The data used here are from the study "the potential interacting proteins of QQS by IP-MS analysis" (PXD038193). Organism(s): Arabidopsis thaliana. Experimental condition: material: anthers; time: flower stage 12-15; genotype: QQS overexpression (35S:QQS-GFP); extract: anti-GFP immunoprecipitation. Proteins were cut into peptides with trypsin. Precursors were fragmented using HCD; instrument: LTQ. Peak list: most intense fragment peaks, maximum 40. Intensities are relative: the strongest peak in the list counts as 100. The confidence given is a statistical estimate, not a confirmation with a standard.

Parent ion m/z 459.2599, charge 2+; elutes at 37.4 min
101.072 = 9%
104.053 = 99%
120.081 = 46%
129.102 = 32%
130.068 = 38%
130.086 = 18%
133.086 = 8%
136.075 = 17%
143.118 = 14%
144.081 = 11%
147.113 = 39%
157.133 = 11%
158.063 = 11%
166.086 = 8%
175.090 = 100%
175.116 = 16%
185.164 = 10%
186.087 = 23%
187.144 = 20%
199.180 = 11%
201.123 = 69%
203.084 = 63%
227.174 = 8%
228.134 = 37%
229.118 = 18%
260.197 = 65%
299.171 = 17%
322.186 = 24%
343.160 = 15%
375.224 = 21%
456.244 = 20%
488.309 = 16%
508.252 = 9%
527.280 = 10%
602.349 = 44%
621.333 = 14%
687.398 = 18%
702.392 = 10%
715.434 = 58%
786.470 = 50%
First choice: MAINLDLK (confident)
Theoretical neutral mass: 916.5052 Da; Cleavages seen: 7 of 7; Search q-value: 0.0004; Protein match: S-adenosylmethionine synthase 3 (METK3, Q9SJL8); Residues: 348-355; Specificity: one end was not made by the enzyme
Peak labels: y1 +K 147.113 | y2 +L 260.197 | y3 +D 375.224 | y4 +L 488.309 | y5 +N 602.349 | y6 +I 715.434 | y7 +A 786.470 | b2 +MA 203.084 | y1-H2O 129.102 | y1-NH3 130.086 | a2 175.090 | internal LD-CO 201.123 | internal IN 228.134 | internal LD 229.118 | internal AIN 299.171 | internal NLD 343.160 | internal INLD 456.244 | M immonium 104.053